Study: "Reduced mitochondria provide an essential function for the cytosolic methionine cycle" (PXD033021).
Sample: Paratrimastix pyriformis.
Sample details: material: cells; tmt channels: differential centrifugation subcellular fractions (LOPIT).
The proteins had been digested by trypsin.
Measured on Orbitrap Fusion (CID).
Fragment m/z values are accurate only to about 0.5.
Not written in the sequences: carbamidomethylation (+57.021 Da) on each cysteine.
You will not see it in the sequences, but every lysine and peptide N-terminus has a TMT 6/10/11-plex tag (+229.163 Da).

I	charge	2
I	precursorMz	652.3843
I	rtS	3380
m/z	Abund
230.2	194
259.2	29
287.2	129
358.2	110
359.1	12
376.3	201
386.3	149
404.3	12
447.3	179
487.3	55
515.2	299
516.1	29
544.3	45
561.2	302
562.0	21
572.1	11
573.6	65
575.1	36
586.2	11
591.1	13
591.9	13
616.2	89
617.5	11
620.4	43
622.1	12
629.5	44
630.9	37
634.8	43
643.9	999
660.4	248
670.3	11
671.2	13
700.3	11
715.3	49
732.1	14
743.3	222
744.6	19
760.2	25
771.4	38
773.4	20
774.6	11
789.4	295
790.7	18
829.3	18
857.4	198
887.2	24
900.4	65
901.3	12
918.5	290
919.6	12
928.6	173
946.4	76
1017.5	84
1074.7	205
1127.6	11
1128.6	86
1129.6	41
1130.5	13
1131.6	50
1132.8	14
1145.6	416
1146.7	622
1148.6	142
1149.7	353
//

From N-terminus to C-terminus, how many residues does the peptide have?
The peptide is 8 residues long.

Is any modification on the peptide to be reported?
No modification to report.

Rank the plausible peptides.
GVEEVNAK
Reliability: 99%

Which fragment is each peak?
259.2: a1, 287.2: b1, 358.2: a2 or y1-H2O, 376.3: y1, 386.3: b2, 447.3: y2, 487.3: a3, 515.2: b3, 516.1: b3+i, 544.3: y3-NH3, 561.2: y3, 660.4: y4, 743.3: b5, 771.4: y5-H2O, 789.4: y5, 857.4: b6, 918.5: y6, 919.6: y6+i, 928.6: b7, 1017.5: y7

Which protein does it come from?
Syntaxin of plants SYP7 (PAPYR_77, A0ABQ8UWP0), residues 289 to 296.